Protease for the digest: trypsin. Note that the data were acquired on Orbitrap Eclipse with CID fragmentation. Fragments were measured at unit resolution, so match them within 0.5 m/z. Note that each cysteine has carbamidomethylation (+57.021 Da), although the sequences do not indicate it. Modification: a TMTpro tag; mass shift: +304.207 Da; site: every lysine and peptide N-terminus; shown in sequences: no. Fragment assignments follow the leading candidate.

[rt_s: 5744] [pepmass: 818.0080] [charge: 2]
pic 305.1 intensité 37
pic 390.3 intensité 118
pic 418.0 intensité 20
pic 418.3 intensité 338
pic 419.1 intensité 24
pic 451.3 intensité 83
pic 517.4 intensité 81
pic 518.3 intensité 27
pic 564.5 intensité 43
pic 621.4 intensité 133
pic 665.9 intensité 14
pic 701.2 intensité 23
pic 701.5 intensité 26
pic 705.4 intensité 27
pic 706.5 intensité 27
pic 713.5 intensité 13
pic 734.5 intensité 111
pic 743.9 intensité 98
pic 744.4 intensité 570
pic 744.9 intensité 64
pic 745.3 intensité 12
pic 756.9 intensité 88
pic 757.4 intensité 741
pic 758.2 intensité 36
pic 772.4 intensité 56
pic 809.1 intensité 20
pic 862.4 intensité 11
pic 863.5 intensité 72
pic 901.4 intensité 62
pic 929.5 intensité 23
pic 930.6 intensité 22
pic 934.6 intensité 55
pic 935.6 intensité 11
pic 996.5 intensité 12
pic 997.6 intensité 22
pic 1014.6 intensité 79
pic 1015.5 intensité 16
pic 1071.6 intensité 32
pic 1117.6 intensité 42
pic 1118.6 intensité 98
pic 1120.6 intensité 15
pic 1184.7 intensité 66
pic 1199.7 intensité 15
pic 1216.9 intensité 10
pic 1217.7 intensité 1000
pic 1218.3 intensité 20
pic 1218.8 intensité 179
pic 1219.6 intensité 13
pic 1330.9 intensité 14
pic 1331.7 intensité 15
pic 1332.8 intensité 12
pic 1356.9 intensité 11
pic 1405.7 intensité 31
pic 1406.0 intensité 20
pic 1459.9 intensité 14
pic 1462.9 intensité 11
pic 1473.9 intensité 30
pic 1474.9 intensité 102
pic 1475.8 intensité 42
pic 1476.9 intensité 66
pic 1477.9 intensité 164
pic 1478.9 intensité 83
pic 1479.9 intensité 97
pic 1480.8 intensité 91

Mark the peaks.
451.3: y1, 564.5: y2, 621.4: y3, 734.5: y4, 863.5: y5, 934.6: y6, 1217.7: y8, 418.3: b1, 701.5: b3, 772.4: b4, 901.4: b5, 1014.6: b6, 1071.6: b7, 1184.7: b8, 1199.7: y8-18, 997.6: b6-17, 390.3: a1, 744.4: a4, 935.6: y6 M+1, 1015.5: b6 M+1

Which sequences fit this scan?
  LPWAELGLK	99%

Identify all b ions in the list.
b1, b3, b4, b5, b6, b7 and b8.

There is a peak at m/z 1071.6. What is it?
The peak at m/z 1071.6 comes from b7, that is, the first 7 residues (LPWAELG), charge 1+.

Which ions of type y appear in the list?
y1, y2, y3, y4, y5, y6 and y8.

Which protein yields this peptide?
Phosphoribosylformylglycinamidine synthase subunit PurL (purL, A0A291QBA2), residues 17 to 25.